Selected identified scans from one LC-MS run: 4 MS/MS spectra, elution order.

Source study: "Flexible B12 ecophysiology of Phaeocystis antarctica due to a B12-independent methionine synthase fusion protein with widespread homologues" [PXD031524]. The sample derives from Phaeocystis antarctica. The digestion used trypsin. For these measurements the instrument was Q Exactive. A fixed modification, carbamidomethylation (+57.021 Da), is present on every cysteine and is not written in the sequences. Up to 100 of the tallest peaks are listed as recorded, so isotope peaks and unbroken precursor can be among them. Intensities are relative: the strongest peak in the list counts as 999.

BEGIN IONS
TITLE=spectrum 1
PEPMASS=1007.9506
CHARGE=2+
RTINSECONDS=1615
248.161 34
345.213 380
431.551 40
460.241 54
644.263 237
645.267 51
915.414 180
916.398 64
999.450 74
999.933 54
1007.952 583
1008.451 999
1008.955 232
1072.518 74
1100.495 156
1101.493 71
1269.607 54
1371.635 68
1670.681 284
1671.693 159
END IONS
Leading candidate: DRDAADAAAAATPAGDDDPTK - 90%
Marked peaks:
m/z 248.161: y(2)
m/z 345.213: y(3)
m/z 460.241: y(4)
m/z 644.263: b(6)
m/z 645.267: b(6) M+1
m/z 915.414: y(9)
m/z 999.450: b(11)
m/z 1007.952: p^2
m/z 1008.451: p^2 M+1
m/z 1008.955: p^2 M+2
m/z 1100.495: b(12)
m/z 1101.493: b(12) M+1
m/z 1371.635: y(15)
m/z 1670.681: b(18)
m/z 1671.693: b(18) M+1

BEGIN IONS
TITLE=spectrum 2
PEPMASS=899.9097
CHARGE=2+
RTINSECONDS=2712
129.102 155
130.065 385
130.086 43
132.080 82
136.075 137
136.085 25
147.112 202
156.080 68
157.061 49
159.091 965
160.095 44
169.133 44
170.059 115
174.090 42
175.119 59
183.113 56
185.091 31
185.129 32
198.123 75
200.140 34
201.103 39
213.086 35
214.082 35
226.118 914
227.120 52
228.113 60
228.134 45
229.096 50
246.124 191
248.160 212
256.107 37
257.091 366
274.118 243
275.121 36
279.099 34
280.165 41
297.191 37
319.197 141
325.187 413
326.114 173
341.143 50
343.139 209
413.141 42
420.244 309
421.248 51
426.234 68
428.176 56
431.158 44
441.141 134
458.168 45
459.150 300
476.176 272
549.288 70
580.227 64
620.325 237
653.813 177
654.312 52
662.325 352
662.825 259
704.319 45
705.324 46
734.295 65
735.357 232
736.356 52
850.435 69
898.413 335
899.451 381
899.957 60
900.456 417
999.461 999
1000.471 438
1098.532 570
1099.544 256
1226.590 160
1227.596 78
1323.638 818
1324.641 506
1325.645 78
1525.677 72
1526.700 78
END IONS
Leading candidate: WSSDPQVTYDAETATK - 99%
Marked peaks:
m/z 129.102: y(1)-H2O
m/z 130.086: y(1)-NH3
m/z 136.075: imm. Y
m/z 147.112: y(1)
m/z 159.091: imm. W
m/z 160.095: imm. W M+1
m/z 185.091: int(DP-CO)
m/z 198.123: int(PQ-CO)
m/z 200.140: int(QV-CO)
m/z 213.086: int(DP)
m/z 226.118: int(PQ)
m/z 227.120: int(PQ) M+1
m/z 228.134: int(QV)
m/z 246.124: a(2)
m/z 248.160: y(2)
m/z 256.107: b(2)-H2O
m/z 274.118: b(2)
m/z 275.121: b(2) M+1
m/z 279.099: int(YD)
m/z 319.197: y(3)
m/z 325.187: int(PQV)
m/z 341.143: int(DPQ)
m/z 343.139: b(3)-H2O
m/z 420.244: y(4)
m/z 421.248: y(4) M+1
m/z 426.234: int(PQVT)
m/z 428.176: int(SDPQ)
m/z 458.168: b(4)-H2O
m/z 476.176: b(4)
m/z 549.288: y(5)
m/z 620.325: y(6)
m/z 653.813: y(12)-NH3^2
m/z 654.312: y(12)-NH3^2 M+1
m/z 662.325: y(12)^2
m/z 662.825: y(12)^2 M+1
m/z 704.319: int(PQVTYD)
m/z 735.357: y(7)
m/z 736.356: y(7) M+1
m/z 999.461: y(9)
m/z 1000.471: y(9) M+1
m/z 1098.532: y(10)
m/z 1099.544: y(10) M+1
m/z 1226.590: y(11)
m/z 1227.596: y(11) M+1
m/z 1323.638: y(12)
m/z 1324.641: y(12) M+1
m/z 1325.645: y(12) M+2

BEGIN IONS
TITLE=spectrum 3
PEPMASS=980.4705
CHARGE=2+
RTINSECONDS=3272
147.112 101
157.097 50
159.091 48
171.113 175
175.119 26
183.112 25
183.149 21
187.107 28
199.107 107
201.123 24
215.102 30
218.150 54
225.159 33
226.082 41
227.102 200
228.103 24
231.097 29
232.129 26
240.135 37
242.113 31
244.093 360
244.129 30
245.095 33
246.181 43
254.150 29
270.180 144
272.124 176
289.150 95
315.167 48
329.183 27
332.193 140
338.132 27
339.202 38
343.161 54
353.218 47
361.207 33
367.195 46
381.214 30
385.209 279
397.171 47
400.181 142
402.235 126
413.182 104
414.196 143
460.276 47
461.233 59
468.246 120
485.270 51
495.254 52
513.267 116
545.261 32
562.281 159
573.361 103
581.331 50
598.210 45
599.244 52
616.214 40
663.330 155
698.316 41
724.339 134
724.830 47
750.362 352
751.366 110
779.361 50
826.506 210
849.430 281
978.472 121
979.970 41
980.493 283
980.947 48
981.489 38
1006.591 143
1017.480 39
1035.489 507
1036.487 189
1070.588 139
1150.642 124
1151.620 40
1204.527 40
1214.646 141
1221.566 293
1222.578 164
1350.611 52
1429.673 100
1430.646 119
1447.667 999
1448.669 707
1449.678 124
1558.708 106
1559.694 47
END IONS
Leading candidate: IGVDQPEWGEVSTTENAK - 99%
Marked peaks:
m/z 147.112: y(1)
m/z 157.097: int(GV)
m/z 159.091: imm. W
m/z 171.113: b(2)
m/z 187.107: int(VS)
m/z 199.107: int(PE-CO)
m/z 201.123: y(2)-NH3
m/z 215.102: int(VD)
m/z 218.150: y(2)
m/z 227.102: int(PE)
m/z 228.103: int(PE) M+1
m/z 231.097: int(TE)
m/z 244.093: int(DQ)
m/z 245.095: int(DQ) M+1
m/z 270.180: b(3)
m/z 272.124: int(GVD)
m/z 315.167: y(3)-NH3
m/z 332.193: y(3)
m/z 343.161: int(VDQ)
m/z 367.195: b(4)-H2O
m/z 385.209: b(4)
m/z 400.181: int(GVDQ)
m/z 413.182: int(PEW)
m/z 461.233: y(4)
m/z 485.270: a(5)
m/z 495.254: b(5)-H2O
m/z 513.267: b(5)
m/z 545.261: y(5)-NH3
m/z 562.281: y(5)
m/z 599.244: int(PEWGE)
m/z 663.330: y(6)
m/z 698.316: int(PEWGEV)
m/z 724.339: y(13)^2
m/z 750.362: y(7)
m/z 751.366: y(7) M+1
m/z 779.361: y(14)-H2O^2
m/z 849.430: y(8)
m/z 978.472: y(9)
m/z 1017.480: y(10)-H2O
m/z 1035.489: y(10)
m/z 1036.487: y(10) M+1
m/z 1221.566: y(11)
m/z 1222.578: y(11) M+1
m/z 1350.611: y(12)
m/z 1430.646: y(13)-NH3
m/z 1447.667: y(13)
m/z 1448.669: y(13) M+1
m/z 1449.678: y(13) M+2
m/z 1558.708: y(14)-NH3
Probably mixed in: ATSDDGSIGSPM(+15.99)PGVIVDVK, charge 2, m/z 980.98; its peaks: y(2) 246.181, y(3) 361.207, y(4) 460.276, y(5) 573.361, y(8) 826.506, y(10) 1070.588, y(12) 1214.646

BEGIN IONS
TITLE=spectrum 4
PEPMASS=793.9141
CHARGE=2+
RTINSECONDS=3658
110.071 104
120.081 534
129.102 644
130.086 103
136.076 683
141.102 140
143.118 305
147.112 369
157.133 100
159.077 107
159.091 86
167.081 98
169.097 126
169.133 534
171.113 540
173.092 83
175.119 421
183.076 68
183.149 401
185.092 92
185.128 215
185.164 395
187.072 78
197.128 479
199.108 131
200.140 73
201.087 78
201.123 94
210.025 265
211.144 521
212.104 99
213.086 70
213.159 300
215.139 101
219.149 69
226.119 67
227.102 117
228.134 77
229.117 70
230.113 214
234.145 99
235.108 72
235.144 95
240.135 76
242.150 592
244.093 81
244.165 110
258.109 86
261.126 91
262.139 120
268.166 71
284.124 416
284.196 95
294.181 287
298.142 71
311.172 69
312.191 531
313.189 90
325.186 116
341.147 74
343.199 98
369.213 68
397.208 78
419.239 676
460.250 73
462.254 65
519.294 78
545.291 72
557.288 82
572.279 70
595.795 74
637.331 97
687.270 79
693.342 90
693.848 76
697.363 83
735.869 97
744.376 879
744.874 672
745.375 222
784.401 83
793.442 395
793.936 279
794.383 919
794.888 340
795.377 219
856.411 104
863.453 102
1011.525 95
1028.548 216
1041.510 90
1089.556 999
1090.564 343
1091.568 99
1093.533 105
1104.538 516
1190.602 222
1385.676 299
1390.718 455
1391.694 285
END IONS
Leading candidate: DAPLTPETCAALLSK - 90%
Marked peaks:
m/z 129.102: y(1)-H2O
m/z 130.086: y(1)-NH3
m/z 147.112: y(1)
m/z 159.077: a(2)
m/z 187.072: b(2)
m/z 234.145: y(2)
m/z 284.124: b(3)
m/z 369.213: a(4)
m/z 397.208: b(4)
m/z 545.291: y(10)^2
m/z 863.453: y(8)
m/z 1089.556: y(10)
m/z 1090.564: y(10) M+1
m/z 1091.568: y(10) M+2
m/z 1190.602: y(11)